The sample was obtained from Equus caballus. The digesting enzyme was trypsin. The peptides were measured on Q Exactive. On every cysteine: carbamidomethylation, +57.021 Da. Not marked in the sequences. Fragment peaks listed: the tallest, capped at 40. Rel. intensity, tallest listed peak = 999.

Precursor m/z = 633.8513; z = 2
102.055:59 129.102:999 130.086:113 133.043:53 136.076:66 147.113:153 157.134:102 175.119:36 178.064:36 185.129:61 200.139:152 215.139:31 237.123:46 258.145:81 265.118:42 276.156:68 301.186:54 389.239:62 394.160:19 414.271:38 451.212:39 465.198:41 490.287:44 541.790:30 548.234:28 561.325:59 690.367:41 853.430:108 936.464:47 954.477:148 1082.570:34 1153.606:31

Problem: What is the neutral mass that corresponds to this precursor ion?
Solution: With 1.00728 as the proton mass, (m/z − 1.00728) × 2 = 1265.688 Da.

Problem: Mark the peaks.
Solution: 147.11 (y1) | 276.16 (y2) | 389.24 (y3) | 490.29 (y4) | 561.33 (y5) | 690.37 (y6) | 853.43 (y7) | 954.48 (y8) | 1082.57 (y9) | 541.79 (y9(2+)) | 1153.61 (y10) | 185.13 (b2) | 414.27 (b4) | 129.10 (y1-H2O) | 130.09 (y1-NH3) | 258.15 (y2-H2O) | 936.46 (y8-H2O) | 157.13 (a2) | 200.14 (int(AK)) | 215.14 (int(TL)) | 237.12 (int(TY-CO)) | 265.12 (int(TY)) | 301.19 (int(AKT)) | 394.16 (int(TYE)) | 465.20 (int(TYEA)) | 102.06 (E immonium) | 136.08 (Y immonium)

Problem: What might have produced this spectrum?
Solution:
1) IAKTYEATLEK: 0.99